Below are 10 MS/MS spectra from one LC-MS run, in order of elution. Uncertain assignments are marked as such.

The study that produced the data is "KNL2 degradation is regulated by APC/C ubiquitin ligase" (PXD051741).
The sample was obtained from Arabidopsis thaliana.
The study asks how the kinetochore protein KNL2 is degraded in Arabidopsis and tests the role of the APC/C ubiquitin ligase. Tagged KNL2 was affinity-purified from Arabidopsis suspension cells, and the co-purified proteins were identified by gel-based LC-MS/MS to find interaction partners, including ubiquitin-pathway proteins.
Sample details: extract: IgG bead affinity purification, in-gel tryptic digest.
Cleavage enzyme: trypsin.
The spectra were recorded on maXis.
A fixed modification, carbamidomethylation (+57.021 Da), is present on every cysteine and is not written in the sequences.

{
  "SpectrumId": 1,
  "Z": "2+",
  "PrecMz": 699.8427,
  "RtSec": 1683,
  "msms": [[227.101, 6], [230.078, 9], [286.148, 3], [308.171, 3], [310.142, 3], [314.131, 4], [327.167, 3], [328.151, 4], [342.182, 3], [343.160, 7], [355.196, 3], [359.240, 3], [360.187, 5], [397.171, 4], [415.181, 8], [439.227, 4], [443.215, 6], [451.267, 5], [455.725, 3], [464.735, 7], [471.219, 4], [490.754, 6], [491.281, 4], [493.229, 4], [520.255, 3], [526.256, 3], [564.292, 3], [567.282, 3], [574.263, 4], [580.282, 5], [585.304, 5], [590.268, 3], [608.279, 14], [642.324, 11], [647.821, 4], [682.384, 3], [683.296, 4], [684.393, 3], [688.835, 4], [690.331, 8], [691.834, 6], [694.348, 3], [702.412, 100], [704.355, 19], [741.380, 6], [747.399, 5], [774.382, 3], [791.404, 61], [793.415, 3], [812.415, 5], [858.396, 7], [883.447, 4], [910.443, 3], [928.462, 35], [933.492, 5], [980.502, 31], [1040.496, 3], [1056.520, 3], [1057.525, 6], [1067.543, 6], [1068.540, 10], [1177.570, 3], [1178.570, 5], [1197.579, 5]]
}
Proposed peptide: N[+0.9840]NLQHPNEYIR
Probability: 90%
Could also be: NN[+0.9840]LQHPNEYIR, probability 5%
Calculated mass: 1397.6688 Da
Backbone bonds with an ion: 7 of 10
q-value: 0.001
Identified fragments (top candidate): y6 = 791.40, y7 = 928.46, b5 = 608.28, y10++ = 642.32, b2 = 230.08, b3 = 343.16, y7++ = 464.74, a5 = 580.28, y3 = 451.27, y9++ = 585.30, b4 = 471.22, y8-NH3++ = 520.26, y5 = 694.35, y8 = 1056.52, y7-H2O = 910.44, y6-NH3 = 774.38, b5-H2O = 590.27, y7-H2O++ = 455.73

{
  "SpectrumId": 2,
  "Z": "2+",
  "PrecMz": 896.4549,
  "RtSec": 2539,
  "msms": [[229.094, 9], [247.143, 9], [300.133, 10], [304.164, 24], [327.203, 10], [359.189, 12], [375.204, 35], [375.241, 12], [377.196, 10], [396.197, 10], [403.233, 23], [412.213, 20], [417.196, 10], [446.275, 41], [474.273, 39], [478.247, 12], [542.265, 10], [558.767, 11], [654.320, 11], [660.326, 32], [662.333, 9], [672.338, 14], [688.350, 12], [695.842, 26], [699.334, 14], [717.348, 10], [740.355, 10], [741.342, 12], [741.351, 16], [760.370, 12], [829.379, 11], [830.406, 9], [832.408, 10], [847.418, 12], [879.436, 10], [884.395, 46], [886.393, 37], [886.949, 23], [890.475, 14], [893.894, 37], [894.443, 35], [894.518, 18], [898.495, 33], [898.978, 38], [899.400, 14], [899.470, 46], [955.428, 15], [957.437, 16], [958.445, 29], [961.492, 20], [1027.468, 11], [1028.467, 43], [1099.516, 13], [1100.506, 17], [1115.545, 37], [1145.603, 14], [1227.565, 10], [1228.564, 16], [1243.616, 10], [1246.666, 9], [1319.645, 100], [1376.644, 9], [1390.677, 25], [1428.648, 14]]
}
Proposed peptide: SSELQTAIEVAEEEKK as its M+1 isotope
Probability: 55%
Could also be: other, probability 45%
Identified fragments: prec-H2O++ = 886.95, y8 = 961.49, b7-H2O = 699.33, y10 = 1145.60, b7 = 717.35, b4 = 417.20, y11 = 1246.67, y5 = 662.33

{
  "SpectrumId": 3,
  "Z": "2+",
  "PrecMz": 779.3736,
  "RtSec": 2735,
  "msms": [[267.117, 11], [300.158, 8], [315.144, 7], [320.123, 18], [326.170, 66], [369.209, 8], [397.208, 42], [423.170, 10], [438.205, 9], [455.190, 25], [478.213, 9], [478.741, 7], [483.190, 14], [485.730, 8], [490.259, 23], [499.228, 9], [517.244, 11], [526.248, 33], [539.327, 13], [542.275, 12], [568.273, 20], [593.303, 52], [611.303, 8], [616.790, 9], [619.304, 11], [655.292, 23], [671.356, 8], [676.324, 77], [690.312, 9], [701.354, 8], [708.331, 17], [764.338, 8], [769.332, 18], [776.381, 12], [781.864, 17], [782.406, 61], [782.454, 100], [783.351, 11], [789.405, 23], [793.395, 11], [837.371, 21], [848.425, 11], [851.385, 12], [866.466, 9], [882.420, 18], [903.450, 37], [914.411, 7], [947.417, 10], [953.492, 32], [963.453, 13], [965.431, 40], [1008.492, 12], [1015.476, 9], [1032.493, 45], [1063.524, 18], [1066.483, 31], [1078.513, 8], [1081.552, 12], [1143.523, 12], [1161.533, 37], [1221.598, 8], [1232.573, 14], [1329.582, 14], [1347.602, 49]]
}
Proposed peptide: [+26.0157]-IADAEENLGESEVR
Probability: 90%
Calculated mass: 1556.7318 Da
Backbone bonds with an ion: 9 of 13
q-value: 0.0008
Protein: 26S proteasome non-ATPase regulatory subunit 6 homolog (RPN7, Q93Y35)
Residues: 86-99
Identified fragments: y6 = 676.32, b3 = 326.17, y12 = 1347.60, y9 = 1032.49, b4 = 397.21, y10 = 1161.53, y8 = 903.45, b5 = 526.25, b6 = 655.29, y7 = 789.41, y4 = 490.26, b7 = 769.33, b8 = 882.42, y11 = 1232.57, y12-H2O = 1329.58, y10-H2O = 1143.52, y5 = 619.30, y9-NH3 = 1015.48, y11++ = 616.79

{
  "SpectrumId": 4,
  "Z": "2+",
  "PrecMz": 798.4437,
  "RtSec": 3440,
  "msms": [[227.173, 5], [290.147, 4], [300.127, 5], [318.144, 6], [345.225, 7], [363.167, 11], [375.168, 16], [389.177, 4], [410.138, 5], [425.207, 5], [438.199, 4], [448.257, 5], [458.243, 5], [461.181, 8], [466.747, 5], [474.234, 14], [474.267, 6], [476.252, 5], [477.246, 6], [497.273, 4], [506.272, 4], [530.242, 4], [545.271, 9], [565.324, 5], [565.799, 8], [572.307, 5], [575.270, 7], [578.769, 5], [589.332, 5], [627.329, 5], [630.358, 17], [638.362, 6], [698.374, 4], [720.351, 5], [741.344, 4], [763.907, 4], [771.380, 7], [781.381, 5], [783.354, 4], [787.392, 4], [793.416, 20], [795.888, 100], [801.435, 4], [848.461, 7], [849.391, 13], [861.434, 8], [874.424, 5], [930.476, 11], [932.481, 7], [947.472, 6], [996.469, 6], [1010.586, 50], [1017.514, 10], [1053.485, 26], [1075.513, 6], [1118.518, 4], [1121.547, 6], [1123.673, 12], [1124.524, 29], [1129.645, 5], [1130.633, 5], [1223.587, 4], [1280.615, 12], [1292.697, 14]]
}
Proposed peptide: ILENAGHLPLAYITA
Probability: 30%
Could also be: other, probability 70%
Identified fragments: b12 = 1292.70, b8 = 848.46, b11 = 1129.65, b11++ = 565.32, b2 = 227.17

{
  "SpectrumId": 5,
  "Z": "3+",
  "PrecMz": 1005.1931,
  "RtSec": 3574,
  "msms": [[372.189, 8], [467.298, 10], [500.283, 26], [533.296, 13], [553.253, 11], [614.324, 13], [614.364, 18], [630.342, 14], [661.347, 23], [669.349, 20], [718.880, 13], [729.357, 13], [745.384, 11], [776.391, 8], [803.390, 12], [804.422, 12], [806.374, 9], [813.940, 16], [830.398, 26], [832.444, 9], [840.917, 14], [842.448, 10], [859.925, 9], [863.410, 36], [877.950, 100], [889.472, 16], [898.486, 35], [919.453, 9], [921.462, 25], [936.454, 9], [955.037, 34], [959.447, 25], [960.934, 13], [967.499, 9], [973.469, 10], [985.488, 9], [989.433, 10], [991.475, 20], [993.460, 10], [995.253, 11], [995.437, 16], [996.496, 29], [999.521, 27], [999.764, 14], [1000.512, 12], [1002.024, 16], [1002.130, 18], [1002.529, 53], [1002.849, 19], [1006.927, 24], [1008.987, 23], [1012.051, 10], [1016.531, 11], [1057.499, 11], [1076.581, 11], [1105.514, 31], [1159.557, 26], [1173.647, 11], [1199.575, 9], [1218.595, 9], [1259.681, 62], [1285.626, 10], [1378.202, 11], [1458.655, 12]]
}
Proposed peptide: KPAAVFPNISFSPPATGLLNQN[+0.9840]SGASADIK
Probability: 85%
Could also be: other, probability 15%
Calculated mass: 3012.5557 Da
Backbone bonds with an ion: 11 of 29
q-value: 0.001
Identified fragments: y18++ = 877.95, b12 = 1259.68, y9 = 863.41, b18++ = 898.49, b19++ = 955.04, y11 = 1105.51, prec-NH3+++ = 999.52, y19++ = 921.46, y7 = 661.35, y10 = 991.48, b6 = 614.36, b18-H2O++ = 889.47, b12++ = 630.34, b14-NH3++ = 718.88, y5 = 533.30, b16-H2O++ = 804.42, y11++ = 553.25, y15++ = 745.38, y10-H2O = 973.47, b5 = 467.30, b20++ = 1012.05, y12 = 1218.60

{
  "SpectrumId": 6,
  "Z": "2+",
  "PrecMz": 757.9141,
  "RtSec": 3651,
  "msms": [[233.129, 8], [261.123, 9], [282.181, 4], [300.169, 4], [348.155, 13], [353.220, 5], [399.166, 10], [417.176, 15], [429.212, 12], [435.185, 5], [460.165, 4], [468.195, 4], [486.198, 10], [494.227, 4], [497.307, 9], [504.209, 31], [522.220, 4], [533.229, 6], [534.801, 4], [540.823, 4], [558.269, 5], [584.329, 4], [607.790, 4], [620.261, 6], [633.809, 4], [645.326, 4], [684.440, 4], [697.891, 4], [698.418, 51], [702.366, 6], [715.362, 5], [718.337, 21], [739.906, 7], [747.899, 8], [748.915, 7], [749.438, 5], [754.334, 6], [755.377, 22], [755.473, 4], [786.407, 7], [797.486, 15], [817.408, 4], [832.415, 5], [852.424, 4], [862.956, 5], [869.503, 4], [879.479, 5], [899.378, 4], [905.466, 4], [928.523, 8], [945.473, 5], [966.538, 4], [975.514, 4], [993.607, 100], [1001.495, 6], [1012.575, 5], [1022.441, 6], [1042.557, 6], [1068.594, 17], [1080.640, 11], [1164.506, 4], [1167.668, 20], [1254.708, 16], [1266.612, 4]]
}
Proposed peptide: [+42.0106]-AFSSSPVVPLAIER
Probability: 40%
Could also be: other, probability 60%
Identified fragments: y9 = 993.61, y6 = 698.42, b5-H2O = 504.21, b7 = 718.34, y11 = 1167.67, y12 = 1254.71, b4-H2O = 417.18, y7 = 797.49, b3 = 348.16, y10 = 1080.64, b2 = 261.12, y9++ = 497.31, a2 = 233.13, prec-H2O++ = 748.92, b4 = 435.19, internal PLA = 282.18, b5 = 522.22, a5 = 494.23, y10++ = 540.82, b8 = 817.41

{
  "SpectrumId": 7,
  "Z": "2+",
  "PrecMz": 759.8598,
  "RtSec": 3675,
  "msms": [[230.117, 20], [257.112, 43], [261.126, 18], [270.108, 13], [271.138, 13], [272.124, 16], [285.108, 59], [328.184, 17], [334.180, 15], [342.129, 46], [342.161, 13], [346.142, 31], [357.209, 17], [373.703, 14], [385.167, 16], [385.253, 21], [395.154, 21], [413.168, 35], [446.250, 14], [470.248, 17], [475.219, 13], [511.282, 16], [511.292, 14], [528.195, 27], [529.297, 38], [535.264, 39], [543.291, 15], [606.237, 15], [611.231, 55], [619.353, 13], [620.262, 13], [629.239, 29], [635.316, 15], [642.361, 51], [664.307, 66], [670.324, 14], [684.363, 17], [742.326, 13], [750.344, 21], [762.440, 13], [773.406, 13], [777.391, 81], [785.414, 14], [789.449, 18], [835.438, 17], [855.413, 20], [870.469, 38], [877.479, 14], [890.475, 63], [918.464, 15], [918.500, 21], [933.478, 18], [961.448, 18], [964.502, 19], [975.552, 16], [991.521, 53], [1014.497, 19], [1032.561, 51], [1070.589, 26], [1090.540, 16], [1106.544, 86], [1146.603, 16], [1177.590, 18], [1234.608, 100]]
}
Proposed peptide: [+26.0157]-EEGADTLIEQMTR
Probability: 90%
Calculated mass: 1517.7032 Da
Backbone bonds with an ion: 8 of 12
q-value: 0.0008
Identified fragments: y11 = 1234.61, y9 = 1106.54, y6 = 777.39, y5 = 664.31, y7 = 890.48, b2 = 285.11, b6-H2O = 611.23, y8 = 991.52, b3 = 342.13, a2 = 257.11, y4 = 535.26, b4 = 413.17, b6 = 629.24, b5 = 528.20, b4-H2O = 395.15, b8 = 855.41, y10 = 1177.59, b7 = 742.33

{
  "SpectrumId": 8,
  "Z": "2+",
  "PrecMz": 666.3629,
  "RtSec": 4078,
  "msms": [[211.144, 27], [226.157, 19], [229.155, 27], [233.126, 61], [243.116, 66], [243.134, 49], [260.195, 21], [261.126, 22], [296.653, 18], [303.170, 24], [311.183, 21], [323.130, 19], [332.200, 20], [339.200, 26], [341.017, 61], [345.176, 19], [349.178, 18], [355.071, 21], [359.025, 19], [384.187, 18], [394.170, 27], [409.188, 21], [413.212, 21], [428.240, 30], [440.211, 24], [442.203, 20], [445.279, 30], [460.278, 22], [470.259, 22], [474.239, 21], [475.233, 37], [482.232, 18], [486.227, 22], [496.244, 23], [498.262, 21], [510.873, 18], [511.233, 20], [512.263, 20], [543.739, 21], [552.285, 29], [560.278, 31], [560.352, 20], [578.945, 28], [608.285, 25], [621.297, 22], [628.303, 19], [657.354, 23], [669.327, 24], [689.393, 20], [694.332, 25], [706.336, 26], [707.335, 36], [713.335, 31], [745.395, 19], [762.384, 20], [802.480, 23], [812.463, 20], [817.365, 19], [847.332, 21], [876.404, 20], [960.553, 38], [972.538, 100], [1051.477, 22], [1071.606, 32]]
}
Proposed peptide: [+26.0157]-FSVGGLADVAEIK
Probability: 90%
Calculated mass: 1330.7133 Da
Backbone bonds with an ion: 6 of 12
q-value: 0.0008
Identified fragments: y10 = 972.54, b2-H2O = 243.12, a2 = 233.13, y11 = 1071.61, prec-H2O++ = 657.35, y4 = 460.28, b2 = 261.13, b5 = 474.24, y2 = 260.20, a3 = 332.20, y7 = 745.40

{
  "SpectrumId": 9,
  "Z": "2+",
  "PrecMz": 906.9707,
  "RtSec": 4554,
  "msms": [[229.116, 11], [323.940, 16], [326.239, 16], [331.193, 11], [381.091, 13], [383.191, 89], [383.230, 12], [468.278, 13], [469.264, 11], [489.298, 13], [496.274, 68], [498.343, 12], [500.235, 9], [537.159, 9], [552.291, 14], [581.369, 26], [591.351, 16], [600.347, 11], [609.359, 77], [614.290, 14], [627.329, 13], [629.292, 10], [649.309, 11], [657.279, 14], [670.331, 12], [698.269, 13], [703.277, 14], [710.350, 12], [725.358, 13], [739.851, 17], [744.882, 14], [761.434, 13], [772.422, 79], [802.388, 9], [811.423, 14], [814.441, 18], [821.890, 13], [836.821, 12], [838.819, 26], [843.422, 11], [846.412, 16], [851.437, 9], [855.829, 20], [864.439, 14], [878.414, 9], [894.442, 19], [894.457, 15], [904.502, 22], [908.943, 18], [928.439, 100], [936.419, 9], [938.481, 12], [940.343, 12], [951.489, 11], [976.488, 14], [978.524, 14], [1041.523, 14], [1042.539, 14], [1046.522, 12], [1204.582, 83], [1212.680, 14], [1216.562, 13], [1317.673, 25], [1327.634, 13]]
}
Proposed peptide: [+26.0157]-LDQLIYIPLPDEDSR
Probability: 40%
Could also be: other, probability 60%
Identified fragments: y8 = 928.44, b3 = 383.19, y10 = 1204.58, b6 = 772.42, b5 = 609.36, b4 = 496.27, a5 = 581.37, y11 = 1317.67, b5-H2O = 591.35, y9 = 1041.52, a4 = 468.28

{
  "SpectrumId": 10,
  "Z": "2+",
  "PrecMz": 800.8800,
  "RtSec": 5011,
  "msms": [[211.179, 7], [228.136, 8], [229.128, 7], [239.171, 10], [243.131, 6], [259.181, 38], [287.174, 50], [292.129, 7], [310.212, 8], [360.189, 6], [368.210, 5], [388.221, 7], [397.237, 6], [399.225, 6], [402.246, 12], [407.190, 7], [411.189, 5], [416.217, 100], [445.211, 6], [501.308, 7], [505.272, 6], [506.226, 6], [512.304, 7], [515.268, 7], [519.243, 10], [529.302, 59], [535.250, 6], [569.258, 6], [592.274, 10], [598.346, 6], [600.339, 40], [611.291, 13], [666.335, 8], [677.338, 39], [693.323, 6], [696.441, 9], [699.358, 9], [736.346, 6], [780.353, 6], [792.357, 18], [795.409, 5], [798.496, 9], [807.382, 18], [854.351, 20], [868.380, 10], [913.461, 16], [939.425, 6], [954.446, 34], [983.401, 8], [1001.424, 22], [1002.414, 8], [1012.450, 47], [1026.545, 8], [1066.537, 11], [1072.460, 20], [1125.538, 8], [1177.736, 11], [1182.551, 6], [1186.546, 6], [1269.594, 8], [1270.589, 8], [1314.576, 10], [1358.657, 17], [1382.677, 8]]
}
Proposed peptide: [+26.0157]-IFELAFGYDKQED
Probability: 90%
Calculated mass: 1599.7457 Da
Backbone bonds with an ion: 6 of 12
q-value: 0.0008
Identified fragments: b3 = 416.22, b4 = 529.30, b2 = 287.17, b5 = 600.34, a2 = 259.18, y8 = 1001.42, y9 = 1072.46, y7 = 854.35, prec-NH3++ = 792.36, y4 = 519.24, y11 = 1314.58, y8-H2O = 983.40, a3 = 388.22, internal YDK = 407.19, a4 = 501.31, internal YDKQ = 535.25